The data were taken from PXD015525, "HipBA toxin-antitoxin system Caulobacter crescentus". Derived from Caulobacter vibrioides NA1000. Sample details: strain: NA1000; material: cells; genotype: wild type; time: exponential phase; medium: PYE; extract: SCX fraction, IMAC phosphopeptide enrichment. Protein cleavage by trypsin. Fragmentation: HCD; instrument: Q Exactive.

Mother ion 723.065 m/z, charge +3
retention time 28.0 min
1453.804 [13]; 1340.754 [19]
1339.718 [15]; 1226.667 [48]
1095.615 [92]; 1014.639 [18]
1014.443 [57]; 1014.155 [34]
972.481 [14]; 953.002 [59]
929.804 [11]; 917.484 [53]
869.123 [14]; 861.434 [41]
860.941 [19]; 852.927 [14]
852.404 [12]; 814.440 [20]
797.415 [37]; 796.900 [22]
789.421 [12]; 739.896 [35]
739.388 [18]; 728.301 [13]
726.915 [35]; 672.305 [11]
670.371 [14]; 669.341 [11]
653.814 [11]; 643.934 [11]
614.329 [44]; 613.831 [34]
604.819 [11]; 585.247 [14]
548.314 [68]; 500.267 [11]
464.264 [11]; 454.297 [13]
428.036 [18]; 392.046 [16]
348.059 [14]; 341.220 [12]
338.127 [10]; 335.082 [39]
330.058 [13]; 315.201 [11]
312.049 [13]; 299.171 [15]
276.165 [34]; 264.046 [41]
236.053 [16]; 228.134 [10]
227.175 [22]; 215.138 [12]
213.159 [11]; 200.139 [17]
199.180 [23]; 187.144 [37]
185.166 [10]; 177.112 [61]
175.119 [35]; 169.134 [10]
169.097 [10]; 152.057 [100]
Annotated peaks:
| m/z | ion |
|---|---|
| 814.440 | y8 |
| 464.264 | y9++ |
| 1095.615 | y11 |
| 548.314 | y11++ |
| 1226.667 | y12 |
| 613.831 | y12++ |
| 670.371 | y13++ |
| 726.915 | y14++ |
| 215.138 | b2 |
| 797.415 | y8-NH3 |
| 604.819 | y12-H2O++ |
| 585.247 | b6-NH3 |
| 187.144 | a2 |
| 299.171 | internal ANI |
| 341.220 | internal NIL |
| 614.329 | y12++ iso1 |
Candidate: LTDSANILIMPAIHAASISTK
Certainty: good
Elemental formula: C95H163N25O30S
Cleavages seen: 7 of 20
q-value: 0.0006
Protein: NADP-dependent malic enzyme (CCNA_03663, A0A0H3CFK2)
Residues: 694-714
Taxon: Caulobacter vibrioides
Neutral mass: 2166.173 Da
Order not fixed by the main ion series: L1-T2, D3-I7, P11-A12, H14-K21